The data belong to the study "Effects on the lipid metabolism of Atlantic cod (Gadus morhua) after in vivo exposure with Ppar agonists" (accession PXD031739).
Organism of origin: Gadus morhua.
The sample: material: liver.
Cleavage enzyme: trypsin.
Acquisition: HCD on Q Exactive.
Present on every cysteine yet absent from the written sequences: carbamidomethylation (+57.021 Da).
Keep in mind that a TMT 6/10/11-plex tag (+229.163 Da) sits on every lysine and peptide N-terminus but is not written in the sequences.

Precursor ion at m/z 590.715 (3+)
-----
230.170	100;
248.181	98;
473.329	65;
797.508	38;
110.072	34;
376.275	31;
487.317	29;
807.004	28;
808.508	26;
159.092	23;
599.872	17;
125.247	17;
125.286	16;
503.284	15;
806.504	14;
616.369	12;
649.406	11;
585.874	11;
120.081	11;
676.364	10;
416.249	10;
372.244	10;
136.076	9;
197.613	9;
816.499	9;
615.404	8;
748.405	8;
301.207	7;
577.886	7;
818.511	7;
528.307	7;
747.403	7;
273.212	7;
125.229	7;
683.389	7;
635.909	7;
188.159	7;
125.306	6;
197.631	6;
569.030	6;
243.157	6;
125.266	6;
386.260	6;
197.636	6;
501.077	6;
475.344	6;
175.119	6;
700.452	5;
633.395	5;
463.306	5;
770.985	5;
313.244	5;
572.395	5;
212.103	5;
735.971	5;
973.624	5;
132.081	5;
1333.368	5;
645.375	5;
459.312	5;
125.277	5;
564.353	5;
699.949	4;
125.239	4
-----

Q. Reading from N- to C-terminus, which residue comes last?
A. K (lysine).

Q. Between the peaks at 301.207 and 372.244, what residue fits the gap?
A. The gap amounts to 71.037; the matching residue is alanine (A) at residue mass 71.037.

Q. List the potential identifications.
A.
1) AAMLKPGAVPK | firm

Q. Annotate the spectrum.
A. y1 (376.275); y2 (473.329); y3 (572.395); y5 (700.452); y6 (797.508); y7^2+ (577.886); y9^2+ (699.949); b1 (301.207); b2 (372.244); b3 (503.284); b4 (616.369); b5 (973.624); b5^2+ (487.317); b7^2+ (564.353); b8^2+ (599.872); b9^2+ (649.406); a1 (273.212); tag ion (230.170)